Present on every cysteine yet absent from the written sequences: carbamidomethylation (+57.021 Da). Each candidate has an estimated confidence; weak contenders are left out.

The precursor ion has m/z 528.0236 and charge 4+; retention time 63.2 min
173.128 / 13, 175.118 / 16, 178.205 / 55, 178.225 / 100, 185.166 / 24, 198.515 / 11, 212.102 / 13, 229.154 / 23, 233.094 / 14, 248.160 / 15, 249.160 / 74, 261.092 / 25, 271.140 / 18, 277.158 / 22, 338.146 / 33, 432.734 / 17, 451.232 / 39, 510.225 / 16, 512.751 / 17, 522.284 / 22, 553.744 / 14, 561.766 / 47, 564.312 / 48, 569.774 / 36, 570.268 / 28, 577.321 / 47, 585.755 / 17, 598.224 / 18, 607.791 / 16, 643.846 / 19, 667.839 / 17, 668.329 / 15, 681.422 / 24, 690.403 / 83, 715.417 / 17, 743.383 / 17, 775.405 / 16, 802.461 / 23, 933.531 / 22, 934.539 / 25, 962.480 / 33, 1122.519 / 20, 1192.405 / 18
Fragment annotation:
y1: 175.118
y5: 715.417
y6: 802.461
y7: 962.480
y8: 1122.519
y8(2+): 561.766
y10(2+): 667.839
b3: 338.146
b4: 451.232
b5: 564.312
b7: 775.405
Suggested sequence: AHEILPNLVCCSAK[GG]NLR, probability 99%
Mods: a diglycine remnant of ubiquitin on K14
Calculated mass: 2108.0619 Da
Precursor error: +1.6 ppm
Intensity explained: 26%
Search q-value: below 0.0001
Protein: T-complex protein 1 subunit theta (CCT8, P50990)
Neutral mass: 2108.065 Da
Residues whose order the peaks leave open: A1-E3, P6-N7, L8-V9, A13-L16

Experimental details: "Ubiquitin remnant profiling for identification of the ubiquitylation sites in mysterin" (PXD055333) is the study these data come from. In terms of species, the sample is from Homo sapiens. The study maps ubiquitylation sites in the ubiquitin ligase mysterin by ubiquitin remnant (K-ε-GG) profiling. HEK293T cells transiently expressed FLAG-tagged wild-type mysterin or its RING finger, RZ finger, ATPase, or combined mutants, or an empty mock control, each in duplicate. The sample: strain: HEK293T; material: cells; genotype: mysterin wild type overexpression; extract: K-ε-GG ubiquitin remnant peptide enrichment. Cleavage enzyme: trypsin. Spectra were acquired by HCD fragmentation; the instrument was Orbitrap Fusion Lumos.